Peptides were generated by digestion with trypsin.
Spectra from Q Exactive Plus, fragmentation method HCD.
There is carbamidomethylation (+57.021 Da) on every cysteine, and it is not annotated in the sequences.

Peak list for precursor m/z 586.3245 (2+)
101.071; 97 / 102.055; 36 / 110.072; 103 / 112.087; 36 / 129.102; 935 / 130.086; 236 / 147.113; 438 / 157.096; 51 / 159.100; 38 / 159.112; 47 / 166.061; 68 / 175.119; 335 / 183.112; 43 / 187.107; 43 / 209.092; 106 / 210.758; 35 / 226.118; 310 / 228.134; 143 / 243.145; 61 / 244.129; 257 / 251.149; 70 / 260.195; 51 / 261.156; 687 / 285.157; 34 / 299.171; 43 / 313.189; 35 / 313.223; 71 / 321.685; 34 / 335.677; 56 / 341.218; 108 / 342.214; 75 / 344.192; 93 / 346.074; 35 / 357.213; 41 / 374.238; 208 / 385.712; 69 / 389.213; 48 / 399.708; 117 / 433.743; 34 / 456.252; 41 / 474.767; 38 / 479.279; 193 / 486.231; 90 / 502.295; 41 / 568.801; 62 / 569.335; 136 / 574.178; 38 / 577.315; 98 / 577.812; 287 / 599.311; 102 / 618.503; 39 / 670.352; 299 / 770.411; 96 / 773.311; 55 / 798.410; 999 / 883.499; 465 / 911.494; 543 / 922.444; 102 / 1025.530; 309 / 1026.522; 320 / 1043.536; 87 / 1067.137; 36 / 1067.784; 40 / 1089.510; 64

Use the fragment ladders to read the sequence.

Precursor: m/z 586.3245; charge: 2+; neutral mass: 1170.634 Da.

Take water plus a proton (19.018) as the start and read the y series from the C-terminus:
y1 147.113: +128.095 = K
y2 261.156: +114.043 = N
y3 374.238: +113.082 = L/I
y4 502.295: +128.057 = Q
The last y ion falls 669.35 short of MH+, which corresponds to a gap (residues unknown)

b series read N-terminus first; origin at a proton (1.007):
b(n) 486.231: +485.224 = a gap (residues unknown)
b(n) 599.311: +113.080 = L/I
b(n) 670.352: +71.041 = A
b(n) 798.410: +128.058 = Q
b(n) 911.494: +113.084 = L/I
b(n) 1025.530: +114.036 = N
The gap from the last b ion to the whole peptide (MH+, less water) is 128.10, which corresponds to K

Sequence with mass gaps: <485.224>LAQLNK. Any L could be I.

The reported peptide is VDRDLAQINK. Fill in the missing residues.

485.224 = VDRD (calculated 485.223)
The peptide's calculated mass is 1170.636 Da.

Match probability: 0.99
Peak identities: 147.113 [y1], 261.156 [y2], 374.238 [y3], 502.295 [y4], 479.279 [y8^2], 486.231 [b4], 599.311 [b5], 670.352 [b6], 335.677 [b6^2], 798.410 [b7], 399.708 [b7^2], 911.494 [b8], 456.252 [b8^2], 1025.530 [b9], 129.102 [y1-H2O], 130.086 [y1-NH3], 243.145 [y2-H2O], 244.129 [y2-NH3], 357.213 [y3-NH3], 187.107 [a2], 770.411 [a7], 883.499 [a8], 577.315 [parent-H2O^2], 577.812 [parent-NH3^2], 228.134 [int IN], 313.189 [int LAQ], 101.071 [imm. Q], 112.087 [imm. R-NH3]